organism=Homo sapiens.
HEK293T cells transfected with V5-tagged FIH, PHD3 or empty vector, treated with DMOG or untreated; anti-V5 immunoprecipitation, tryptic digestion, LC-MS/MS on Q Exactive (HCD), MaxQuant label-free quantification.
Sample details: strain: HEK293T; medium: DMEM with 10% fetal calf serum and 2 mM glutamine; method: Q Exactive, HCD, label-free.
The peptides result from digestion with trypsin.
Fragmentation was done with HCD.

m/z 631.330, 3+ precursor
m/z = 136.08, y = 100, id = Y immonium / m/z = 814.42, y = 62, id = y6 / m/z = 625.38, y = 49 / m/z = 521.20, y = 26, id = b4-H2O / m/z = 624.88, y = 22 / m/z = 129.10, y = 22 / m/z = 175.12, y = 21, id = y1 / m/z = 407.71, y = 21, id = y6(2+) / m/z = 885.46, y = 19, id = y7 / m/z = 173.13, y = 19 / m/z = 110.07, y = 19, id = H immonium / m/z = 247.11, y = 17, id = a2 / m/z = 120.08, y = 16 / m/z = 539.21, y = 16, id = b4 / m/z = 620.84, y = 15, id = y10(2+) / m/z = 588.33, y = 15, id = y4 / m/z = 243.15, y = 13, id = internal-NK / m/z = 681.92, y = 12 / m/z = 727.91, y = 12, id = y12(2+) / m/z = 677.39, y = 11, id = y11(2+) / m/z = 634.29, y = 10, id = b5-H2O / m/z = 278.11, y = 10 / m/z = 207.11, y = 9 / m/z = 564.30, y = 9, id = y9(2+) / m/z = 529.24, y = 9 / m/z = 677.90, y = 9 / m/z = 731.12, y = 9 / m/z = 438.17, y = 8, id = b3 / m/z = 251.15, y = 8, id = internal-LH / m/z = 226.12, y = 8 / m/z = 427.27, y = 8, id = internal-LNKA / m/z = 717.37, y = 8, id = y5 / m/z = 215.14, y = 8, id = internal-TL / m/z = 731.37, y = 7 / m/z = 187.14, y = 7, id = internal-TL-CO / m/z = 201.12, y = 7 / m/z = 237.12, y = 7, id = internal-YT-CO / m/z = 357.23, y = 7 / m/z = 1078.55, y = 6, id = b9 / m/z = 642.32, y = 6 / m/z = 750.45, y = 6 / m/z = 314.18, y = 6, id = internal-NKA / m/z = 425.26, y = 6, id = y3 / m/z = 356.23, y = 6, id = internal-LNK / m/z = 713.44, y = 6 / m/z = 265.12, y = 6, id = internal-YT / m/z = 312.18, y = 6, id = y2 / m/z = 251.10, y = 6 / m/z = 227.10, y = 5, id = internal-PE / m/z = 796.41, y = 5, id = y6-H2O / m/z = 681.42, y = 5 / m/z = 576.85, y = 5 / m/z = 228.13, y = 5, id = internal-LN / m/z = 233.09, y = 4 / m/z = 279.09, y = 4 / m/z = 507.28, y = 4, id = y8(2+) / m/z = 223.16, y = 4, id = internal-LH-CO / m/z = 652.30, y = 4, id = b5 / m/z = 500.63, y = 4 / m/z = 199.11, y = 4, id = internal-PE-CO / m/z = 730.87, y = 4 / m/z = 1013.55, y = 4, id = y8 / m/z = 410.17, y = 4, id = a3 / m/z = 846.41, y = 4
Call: [Gln->pyro-Glu]-QYYTLLNKAPEYLHR - confident, 99%
Mods: cyclisation to pyroglutamate on the N-terminus | Molecular formula: C89H130N22O24 | Calculated mass: 1890.9628 Da | Matched intensity: 66% | Backbone bonds with an ion: 12 of 14 | Order taken from the database: Q1-Y3